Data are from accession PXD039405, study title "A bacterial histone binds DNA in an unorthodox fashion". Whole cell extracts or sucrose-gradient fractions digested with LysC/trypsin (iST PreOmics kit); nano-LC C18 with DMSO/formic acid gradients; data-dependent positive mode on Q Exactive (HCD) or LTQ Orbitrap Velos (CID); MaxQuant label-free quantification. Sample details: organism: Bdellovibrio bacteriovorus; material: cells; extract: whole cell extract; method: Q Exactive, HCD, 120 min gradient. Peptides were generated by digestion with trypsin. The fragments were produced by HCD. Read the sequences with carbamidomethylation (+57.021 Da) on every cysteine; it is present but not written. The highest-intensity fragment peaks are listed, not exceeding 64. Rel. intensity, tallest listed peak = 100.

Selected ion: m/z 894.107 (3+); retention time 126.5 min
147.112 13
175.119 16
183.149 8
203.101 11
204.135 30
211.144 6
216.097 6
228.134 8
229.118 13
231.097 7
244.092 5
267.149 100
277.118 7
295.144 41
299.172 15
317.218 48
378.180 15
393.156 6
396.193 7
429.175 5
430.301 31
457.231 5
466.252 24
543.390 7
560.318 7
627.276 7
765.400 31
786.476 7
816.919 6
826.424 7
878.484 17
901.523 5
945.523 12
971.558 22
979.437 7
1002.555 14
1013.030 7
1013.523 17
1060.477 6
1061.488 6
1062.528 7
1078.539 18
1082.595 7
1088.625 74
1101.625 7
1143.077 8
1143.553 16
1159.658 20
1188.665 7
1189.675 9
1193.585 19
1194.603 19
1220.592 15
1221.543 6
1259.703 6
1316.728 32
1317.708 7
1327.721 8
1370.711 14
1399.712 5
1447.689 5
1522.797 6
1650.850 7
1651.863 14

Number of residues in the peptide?
23 residues.

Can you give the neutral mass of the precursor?
Neutral mass: 2679.299 Da; formula: (m/z − 1.00728) × 3.

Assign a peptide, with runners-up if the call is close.
* FFTEMNFIEGHDLQGQDQIILGK (confidence 99%)

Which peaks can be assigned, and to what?
y1 147.112, internal-TE-CO 203.101, y2 204.135, internal-QD-CO 216.097, internal-DL 229.118, internal-TE 231.097, internal-QD 244.092, a2 267.149, b2 295.144, internal-LQG 299.172, y3 317.218, b3-H2O 378.180, b3 396.193, internal-QGQD 429.175, y4 430.301, y5 543.390, y7 786.476, y15-H2O++ 816.919, y9 971.558, y18++ 1013.030, y18++ M+1 1013.523, b18-H2O++ 1060.477, y19++ 1078.539, y10-NH3 1082.595, y20++ 1143.077, y21++ 1193.585, y12 1327.721, y15 1650.850

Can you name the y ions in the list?
y1, y2, y3, y4, y5, y7, y9, y12, y15, y18, y19, y20 and y21.

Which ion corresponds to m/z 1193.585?
Identity of m/z 1193.585: y21++ - the last 21 residues (TEMNFIEGHDLQGQDQIILGK), charge 2+.

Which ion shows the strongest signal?
The identity of the m/z 267.149 peak is a2: the first 2 residues (FF), charge 1+, minus CO.